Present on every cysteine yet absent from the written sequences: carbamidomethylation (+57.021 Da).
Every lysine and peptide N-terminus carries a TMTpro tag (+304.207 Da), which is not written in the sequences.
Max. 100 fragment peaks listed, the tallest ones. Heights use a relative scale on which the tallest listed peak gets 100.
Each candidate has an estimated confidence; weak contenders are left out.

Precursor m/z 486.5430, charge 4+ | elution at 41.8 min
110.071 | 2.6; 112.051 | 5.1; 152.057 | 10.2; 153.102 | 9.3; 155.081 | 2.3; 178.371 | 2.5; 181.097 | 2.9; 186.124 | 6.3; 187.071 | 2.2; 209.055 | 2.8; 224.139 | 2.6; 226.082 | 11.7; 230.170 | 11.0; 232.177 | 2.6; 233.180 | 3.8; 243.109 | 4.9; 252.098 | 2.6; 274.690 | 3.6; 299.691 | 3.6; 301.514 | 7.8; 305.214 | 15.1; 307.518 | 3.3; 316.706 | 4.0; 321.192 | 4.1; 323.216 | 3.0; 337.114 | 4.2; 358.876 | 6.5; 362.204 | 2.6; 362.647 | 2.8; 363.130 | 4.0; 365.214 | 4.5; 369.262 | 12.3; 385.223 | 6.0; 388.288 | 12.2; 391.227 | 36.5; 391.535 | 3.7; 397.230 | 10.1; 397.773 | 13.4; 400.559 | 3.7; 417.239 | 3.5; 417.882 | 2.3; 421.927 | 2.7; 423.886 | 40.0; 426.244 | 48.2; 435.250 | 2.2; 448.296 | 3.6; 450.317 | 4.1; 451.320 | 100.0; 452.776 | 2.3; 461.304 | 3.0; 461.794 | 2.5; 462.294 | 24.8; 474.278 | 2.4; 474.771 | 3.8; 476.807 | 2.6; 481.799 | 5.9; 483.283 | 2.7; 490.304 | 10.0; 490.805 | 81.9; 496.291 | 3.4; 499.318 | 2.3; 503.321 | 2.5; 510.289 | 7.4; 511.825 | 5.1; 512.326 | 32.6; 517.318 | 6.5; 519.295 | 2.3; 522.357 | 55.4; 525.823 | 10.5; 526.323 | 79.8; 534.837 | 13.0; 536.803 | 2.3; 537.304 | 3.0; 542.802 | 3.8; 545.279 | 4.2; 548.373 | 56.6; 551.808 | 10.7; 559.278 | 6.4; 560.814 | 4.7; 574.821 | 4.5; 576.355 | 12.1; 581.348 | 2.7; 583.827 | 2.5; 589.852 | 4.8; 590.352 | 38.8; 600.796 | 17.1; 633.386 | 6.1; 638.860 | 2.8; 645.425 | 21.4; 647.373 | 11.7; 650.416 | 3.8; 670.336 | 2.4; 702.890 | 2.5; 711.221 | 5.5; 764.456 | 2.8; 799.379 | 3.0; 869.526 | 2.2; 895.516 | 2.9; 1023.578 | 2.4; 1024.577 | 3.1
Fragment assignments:
451.320  y_1
522.357  y_2
650.416  y_3
764.456  y_4
369.262  b_1^2+
397.773  b_2^2+
462.294  b_3^2+
490.805  b_4^2+
526.323  b_5^2+
590.352  b_6^2+
647.373  b_7^2+
633.386  y_3-17
481.799  b_4-18^2+
517.318  b_5-18^2+
581.348  b_6-18^2+
638.860  b_7-17^2+
702.890  b_8-17^2+
187.071  int(GE)
243.109  int(QN)
305.214  tag ion
Candidate peptides:
1. KGEGAQNQAK, probability 99%
Mods: only the fixed ones; Precursor error: +0.6 ppm; Share of listed intensity explained: 44%; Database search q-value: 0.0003; Protein: Ribosome-binding protein 1 (Rrbp1, Q99PL5); Taxon: Mus musculus; Precursor neutral mass: 1942.143 Da; Order not shown by the fragments: none

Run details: The sample was sourced from Mus musculus. Proteins were subjected to digestion with trypsin. Spectra from Orbitrap Fusion Lumos, fragmentation method HCD.